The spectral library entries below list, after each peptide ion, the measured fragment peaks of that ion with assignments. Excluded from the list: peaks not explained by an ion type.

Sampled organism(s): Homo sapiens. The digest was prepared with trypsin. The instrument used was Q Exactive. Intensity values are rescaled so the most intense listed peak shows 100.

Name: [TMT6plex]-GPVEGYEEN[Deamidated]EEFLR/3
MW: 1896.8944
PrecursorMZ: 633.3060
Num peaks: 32
112.086 5 imm. R-NH3
120.080 43 imm. F
136.075 100 imm. Y
158.092 13 y1-NH3
169.133 4 int PV-CO
175.119 41 y1
197.127 5 int PV
230.170 29 cleaved tag
241.081 9 int EE-H2O
259.092 4 int EE
271.176 8 y2-NH3
287.190 23 b1
288.202 10 y2
356.108 5 int EEN[Deamidated]-H2O
374.119 4 int EEN[Deamidated]
418.244 5 y3-NH3
435.270 13 y3
455.317 26 a3
483.311 29 b3
564.313 16 y4
584.362 9 a4
612.354 25 b4
641.382 7 a5
669.374 60 b5
693.355 22 y5
804.441 18 a6
808.379 18 y6
832.440 9 b6
933.491 4 a7
937.421 9 y7
961.480 5 b7
1048.452 4 y8-H2O
Certainty: 99%

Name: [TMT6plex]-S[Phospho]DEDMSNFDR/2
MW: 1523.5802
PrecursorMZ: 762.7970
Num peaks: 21
112.086 17 imm. R-NH3
120.080 29 imm. F
158.092 22 y1-NH3
175.118 100 y1
230.169 66 cleaved tag
273.118 13 y2-NH3
290.145 7 y2
414.216 15 b2-H3PO4
420.186 7 y3-NH3
534.228 7 y4-NH3
638.288 9 y5
658.286 29 b4-H3PO4
713.806 27 precursor-H3PO4++
751.315 6 y6-H2O
756.263 10 b4
769.326 53 y6
884.355 10 y7
990.394 5 b7-H3PO4
995.386 10 y8-H2O
1013.394 18 y8
1128.424 9 y9
Certainty: 99%

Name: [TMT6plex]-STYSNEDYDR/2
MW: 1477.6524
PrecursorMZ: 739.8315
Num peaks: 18
112.086 13 imm. R-NH3
136.075 34 imm. Y
158.092 17 y1-NH3
175.118 100 y1
230.169 65 cleaved tag
289.206 8 a1
317.201 11 b1
390.254 11 a2
418.249 13 b2
453.208 50 y3
553.315 12 a3
568.235 13 y4
581.310 16 b3
668.345 13 b4
730.827 6 precursor-H2O++
754.394 8 a5
782.384 10 b5
1026.454 16 b7
Certainty: 99%